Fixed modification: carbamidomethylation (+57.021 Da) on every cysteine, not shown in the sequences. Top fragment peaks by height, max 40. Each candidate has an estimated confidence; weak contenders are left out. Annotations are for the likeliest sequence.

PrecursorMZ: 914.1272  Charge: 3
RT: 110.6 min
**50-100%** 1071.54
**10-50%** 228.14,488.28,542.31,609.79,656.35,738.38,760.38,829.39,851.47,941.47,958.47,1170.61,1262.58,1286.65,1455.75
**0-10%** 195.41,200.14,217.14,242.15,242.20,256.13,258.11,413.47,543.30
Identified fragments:
ion	m/z
y4+	488.28
y6+ +SY	738.38
y7+ +L	851.47
y9+ +GY	1071.54
y10+ +V	1170.61
b8+	958.47
internal NI-CO	200.14
internal NI	228.14
internal AGL	242.15
internal EQ	258.11
What it could be:
  EDKNINLMEQAGLNVGYLSYNVQK	90%
Mods: none
Formula: C119H190N32O40S
Calculated monoisotopic mass: 2739.3538 Da
Matched intensity: 53%
Order taken from the database: E1-M8, E9-N14, G16-Y17, S19-Y20, N21-K24

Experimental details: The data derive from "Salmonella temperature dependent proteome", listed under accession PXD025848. Species sampled: Salmonella enterica subsp. enterica serovar Typhimurium str. 14028S. Conditions of this sample: strain: 14028s (NCTC 12023); genotype: wild type; material: whole cell lysate; treatment: growth temperature 20 °C; medium: LB medium. Protease: trypsin. The experiment used Q Exactive as its mass spectrometer.